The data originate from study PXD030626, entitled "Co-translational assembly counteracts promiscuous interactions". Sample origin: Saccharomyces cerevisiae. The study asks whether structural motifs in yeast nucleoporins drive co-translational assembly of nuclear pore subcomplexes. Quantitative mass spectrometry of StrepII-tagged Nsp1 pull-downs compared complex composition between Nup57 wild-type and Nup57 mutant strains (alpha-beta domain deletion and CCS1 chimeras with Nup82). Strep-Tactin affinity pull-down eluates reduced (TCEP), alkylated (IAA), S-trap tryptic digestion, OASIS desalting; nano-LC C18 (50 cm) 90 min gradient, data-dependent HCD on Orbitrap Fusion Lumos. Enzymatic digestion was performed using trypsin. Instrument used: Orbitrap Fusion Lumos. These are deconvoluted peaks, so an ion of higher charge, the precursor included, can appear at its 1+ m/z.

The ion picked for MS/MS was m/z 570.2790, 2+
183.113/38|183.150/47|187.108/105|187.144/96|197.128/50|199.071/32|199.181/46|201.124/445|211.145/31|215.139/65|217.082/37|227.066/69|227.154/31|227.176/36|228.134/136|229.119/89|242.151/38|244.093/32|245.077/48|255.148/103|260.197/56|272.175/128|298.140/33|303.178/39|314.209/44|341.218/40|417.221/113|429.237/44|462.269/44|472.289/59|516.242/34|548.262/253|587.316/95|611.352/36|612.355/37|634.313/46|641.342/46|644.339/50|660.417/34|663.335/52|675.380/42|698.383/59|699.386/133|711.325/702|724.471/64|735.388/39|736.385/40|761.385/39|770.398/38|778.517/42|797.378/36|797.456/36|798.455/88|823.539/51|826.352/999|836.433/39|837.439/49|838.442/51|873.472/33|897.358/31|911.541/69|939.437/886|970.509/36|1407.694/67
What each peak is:
  183.113 b2-18
  199.181 int LL-28
  201.124 b2
  227.176 int LL
  229.119 int LD
  303.178 y2
  314.209 b3
  417.221 y3
  429.237 b4
  548.262 y4
  711.325 y5
  826.352 y6
  939.437 y7
Sequence: SLLDYMNQR (99%)
PTMs: none | Molecular formula: C48H78N14O16S | Share of listed intensity explained: 57% | Backbone bonds with an ion: 6 of 8 | Source protein: Serine/threonine-protein kinase AKL1 (AKL1, P38080) | Organism: Saccharomyces cerevisiae